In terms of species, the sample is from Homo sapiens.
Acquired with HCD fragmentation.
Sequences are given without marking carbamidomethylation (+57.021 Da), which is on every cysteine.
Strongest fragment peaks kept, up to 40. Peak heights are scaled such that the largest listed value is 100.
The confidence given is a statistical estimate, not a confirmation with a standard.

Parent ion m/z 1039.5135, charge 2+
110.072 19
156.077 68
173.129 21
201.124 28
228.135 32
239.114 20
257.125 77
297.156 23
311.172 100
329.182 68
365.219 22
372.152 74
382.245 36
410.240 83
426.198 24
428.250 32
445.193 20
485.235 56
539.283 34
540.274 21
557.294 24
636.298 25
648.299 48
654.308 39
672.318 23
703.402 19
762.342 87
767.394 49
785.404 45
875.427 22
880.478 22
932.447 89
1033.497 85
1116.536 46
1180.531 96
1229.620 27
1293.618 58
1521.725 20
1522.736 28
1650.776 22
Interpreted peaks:
110.072 → imm. H
156.077 → y1
173.129 → internal TV-CO
201.124 → internal TV
228.135 → b3
239.114 → y2-H2O
257.125 → y2
311.172 → b4-H2O
329.182 → b4
372.152 → y3
410.240 → b5-H2O
428.250 → b5
445.193 → internal TVED
485.235 → y4
539.283 → b6-H2O
557.294 → b6
648.299 → y5
654.308 → b7-H2O
672.318 → b7
762.342 → y6
767.394 → b8-H2O
785.404 → b8
875.427 → y7
880.478 → b9-H2O
932.447 → y8
1033.497 → y9
1116.536 → y10-CH4SO
1180.531 → y10
1229.620 → y11-CH4SO
1293.618 → y11
1521.725 → y13
1522.736 → y13 isotope
1650.776 → y14
What it could be:
1. GGLTVEDLIM[+15.9949]TGINYLDTH | 0.99
Modified residues: oxidation on M10 | Monoisotopic mass: 2077.0038 Da | Error: +4.2 ppm | From protein: Outer dynein arm-docking complex subunit 4 (ODAD4, Q96NG3) | Position in protein: 217-235 | Protein's organism: Homo sapiens | Neutral mass: 2077.012 Da | Stretches of unproven order: G1-L3